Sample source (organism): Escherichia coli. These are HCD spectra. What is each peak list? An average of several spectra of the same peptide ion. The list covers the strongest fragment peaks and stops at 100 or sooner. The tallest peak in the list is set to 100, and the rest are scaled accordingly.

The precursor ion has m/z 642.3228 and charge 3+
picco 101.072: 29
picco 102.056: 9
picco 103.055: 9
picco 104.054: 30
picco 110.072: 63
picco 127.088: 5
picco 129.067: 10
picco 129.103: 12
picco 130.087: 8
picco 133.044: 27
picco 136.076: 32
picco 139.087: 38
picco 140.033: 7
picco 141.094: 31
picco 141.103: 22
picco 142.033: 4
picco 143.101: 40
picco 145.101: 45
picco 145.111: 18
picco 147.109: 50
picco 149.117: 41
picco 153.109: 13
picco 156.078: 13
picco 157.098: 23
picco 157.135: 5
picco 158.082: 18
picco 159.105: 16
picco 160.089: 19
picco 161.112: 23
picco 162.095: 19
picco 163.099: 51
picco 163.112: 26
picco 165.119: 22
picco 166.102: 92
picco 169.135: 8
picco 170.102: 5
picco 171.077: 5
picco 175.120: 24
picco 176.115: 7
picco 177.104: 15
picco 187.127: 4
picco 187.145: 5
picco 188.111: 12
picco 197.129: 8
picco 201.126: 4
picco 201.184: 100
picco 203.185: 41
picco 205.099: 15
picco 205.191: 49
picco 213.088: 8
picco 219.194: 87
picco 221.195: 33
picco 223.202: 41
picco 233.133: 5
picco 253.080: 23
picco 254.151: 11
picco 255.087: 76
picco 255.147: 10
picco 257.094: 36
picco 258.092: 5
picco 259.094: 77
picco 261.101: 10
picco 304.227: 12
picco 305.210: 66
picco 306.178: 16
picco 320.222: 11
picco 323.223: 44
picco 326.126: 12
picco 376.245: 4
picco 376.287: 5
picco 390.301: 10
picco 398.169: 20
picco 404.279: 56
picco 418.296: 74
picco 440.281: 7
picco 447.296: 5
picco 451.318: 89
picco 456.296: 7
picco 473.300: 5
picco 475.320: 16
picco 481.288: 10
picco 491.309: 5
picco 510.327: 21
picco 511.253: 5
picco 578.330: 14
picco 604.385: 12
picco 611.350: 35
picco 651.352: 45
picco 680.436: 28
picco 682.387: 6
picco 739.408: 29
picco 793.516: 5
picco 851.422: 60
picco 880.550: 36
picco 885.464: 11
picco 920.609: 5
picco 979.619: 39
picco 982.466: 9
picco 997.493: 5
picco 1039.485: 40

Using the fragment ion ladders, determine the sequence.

Given a precursor m/z of 642.3228 and a charge of 3+, the neutral mass equals 1923.947 Da.

In the y series, reading runs from the C-terminus and begins at water plus a proton (19.018):
y1 451.318: +432.300 = K(+304.21)
y(n) 611.350: +160.032 = a gap that could be C + G
y(n) 682.387: +71.037 = A
y(n) 739.408: +57.021 = G
From the final y ion to the full peptide (MH+): 1185.55 = a gap, not read here

b-ion ladder, read starting at the N-terminus, from a single proton (1.007):
b1 418.296: +417.289 = L/I with the terminal +304.21
b(n) 578.330: +160.034 = a gap that could be C + G
b(n) 851.422: +273.092 = a gap that could be S + W
b(n) 982.466: +131.044 = M
b(n) 1039.485: +57.019 = G

The complement of y 739.408 lies 147.07 from b 1039.485: F

Combined: [iTRAQ8plex]-L[160.034][273.092]MGFGA[160.032]K[iTRAQ8plex]. These steps give only the mass of each gap. L stands for leucine or isoleucine, which have the same mass.

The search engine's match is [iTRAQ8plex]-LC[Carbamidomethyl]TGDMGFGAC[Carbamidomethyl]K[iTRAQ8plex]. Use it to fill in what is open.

C[Carbamidomethyl] weighs 160.031, for the gap of 160.034.
TGD weighs 273.096, for the gap of 273.092.
C[Carbamidomethyl] weighs 160.031, for the gap of 160.032.
Whole peptide: calculated 1923.947 Da, measured 1923.947.

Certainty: almost certain
Assignments: M immonium = 104.054 | C(cam) immonium = 133.044 | intact tag = 305.210 | y2(2+) = 306.178 | a1 = 390.301 | b1 = 418.296 | y1 = 451.318 | b2 = 578.330 | y2 = 611.350 | y3 = 682.387 | y4 = 739.408 | b5 = 851.422 | b6 = 982.466 | b7 = 1039.485